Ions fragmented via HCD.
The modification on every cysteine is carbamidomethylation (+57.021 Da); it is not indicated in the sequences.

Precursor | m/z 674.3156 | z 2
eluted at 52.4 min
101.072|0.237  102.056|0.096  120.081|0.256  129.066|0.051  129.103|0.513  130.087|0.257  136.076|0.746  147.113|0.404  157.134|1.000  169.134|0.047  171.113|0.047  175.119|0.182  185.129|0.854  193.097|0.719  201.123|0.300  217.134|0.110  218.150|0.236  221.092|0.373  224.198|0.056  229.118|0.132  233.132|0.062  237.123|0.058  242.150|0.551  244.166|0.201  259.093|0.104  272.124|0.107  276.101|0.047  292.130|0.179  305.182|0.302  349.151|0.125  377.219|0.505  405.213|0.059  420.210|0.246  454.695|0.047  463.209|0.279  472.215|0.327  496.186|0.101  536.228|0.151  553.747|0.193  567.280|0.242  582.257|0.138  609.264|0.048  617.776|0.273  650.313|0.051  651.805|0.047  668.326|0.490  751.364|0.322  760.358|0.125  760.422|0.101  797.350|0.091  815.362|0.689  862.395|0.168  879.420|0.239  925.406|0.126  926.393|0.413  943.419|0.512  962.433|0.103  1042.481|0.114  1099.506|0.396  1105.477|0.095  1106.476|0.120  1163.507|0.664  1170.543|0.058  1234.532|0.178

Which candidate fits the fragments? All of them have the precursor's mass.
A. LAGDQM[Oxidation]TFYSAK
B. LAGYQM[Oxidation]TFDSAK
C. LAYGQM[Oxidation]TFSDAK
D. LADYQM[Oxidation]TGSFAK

B. A count of matched b and y ions gives 11 for A, 18 for B, 14 for C and 7 for D.

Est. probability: 0.99
Fragment ions: a(2) = 157.13, b(2) = 185.13, imm Y = 136.08, GY-CO internal = 193.10, y(7) = 815.36, y(10) = 1163.51, b(3) = 242.15, y(1)-H2O = 129.10, y(8) = 943.42, a(4) = 377.22, y(6) = 668.33, y(8)-NH3 = 926.39, y(1) = 147.11, y(10)-CH4SO = 1099.51, GY internal = 221.09, y(8)(2+) = 472.22, y(7)-CH4SO = 751.36, y(3) = 305.18, y(2)-NH3 = 201.12, y(8)-H2O(2+) = 463.21, y(11)(2+) = 617.78, y(1)-NH3 = 130.09, imm F = 120.08, y(4) = 420.21, y(5) = 567.28, y(8)-CH4SO = 879.42, imm Q = 101.07, y(2) = 218.15, y(9)(2+) = 553.75, YQ internal = 292.13, y(11) = 1234.53, y(10)(2+) = 582.26, y(8)-H2O = 925.41, GYQ internal = 349.15, y(9) = 1106.48, y(9)-CH4SO = 1042.48, GYQM[Oxidation] internal = 496.19, y(7)-H2O = 797.35, b(4) = 405.21, y(11)-CH4SO = 1170.54, AG internal = 129.07, y(6)-H2O = 650.31, y(11)-NH3(2+) = 609.26, QM[Oxidation] internal = 276.10